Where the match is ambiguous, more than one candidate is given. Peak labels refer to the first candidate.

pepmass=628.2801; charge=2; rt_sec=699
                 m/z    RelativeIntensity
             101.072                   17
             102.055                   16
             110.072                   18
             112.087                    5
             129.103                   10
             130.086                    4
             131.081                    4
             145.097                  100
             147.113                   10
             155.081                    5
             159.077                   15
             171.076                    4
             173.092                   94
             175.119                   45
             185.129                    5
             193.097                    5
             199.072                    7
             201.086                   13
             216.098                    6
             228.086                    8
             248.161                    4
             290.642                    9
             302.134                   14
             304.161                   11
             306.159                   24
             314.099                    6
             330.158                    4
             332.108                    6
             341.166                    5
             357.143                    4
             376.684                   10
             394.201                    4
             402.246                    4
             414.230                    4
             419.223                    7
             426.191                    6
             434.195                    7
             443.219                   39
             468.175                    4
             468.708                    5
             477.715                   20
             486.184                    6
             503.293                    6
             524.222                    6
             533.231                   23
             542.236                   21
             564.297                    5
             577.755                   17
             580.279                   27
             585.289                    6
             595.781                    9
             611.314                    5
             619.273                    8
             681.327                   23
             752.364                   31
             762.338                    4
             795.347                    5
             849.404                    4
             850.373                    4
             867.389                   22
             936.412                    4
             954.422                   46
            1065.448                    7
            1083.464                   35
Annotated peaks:
y(1) +R	175.119
y(2) +M	306.159
y(3) +H	443.219
y(4) +H	580.279
y(5) +T	681.327
y(5)(2+)	341.166
y(6) +A	752.364
y(6)(2+)	376.684
y(7) +D	867.389
y(7)(2+)	434.195
y(8) +S	954.422
y(8)(2+)	477.715
y(9) +E	1083.464
y(9)(2+)	542.236
y(10)(2+) +A	577.755
b(2) +TA	173.092
b(3) +E	302.134
y(3)-NH3	426.191
y(8)-H2O	936.412
y(8)-H2O(2+)	468.708
y(9)-H2O	1065.448
y(9)-H2O(2+)	533.231
b(2)-H2O	155.081
b(5)-H2O	486.184
a(2)	145.097
precursor-H2O(2+)	619.273
internal AE	201.086
internal ESD-H2O	314.099
internal ESD	332.108
imm(E)	102.055
imm(H)	110.072
imm(R-NH3)	112.087
Best match: TAESDATHHMR, probability 0.99
Elemental formula: C49H78N18O19S
Theoretical neutral mass: 1254.5411 Da
Precursor mass error: +3.6 ppm
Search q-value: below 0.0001
From protein: Endoplasmic reticulum transmembrane protein (4D656, G5EBI0)
Observed mass: 1254.546 Da

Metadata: Species in the dataset: Caenorhabditis elegans and Homo sapiens. Enzyme: trypsin. The spectra come from Q Exactive HF, and fragmentation was by HCD.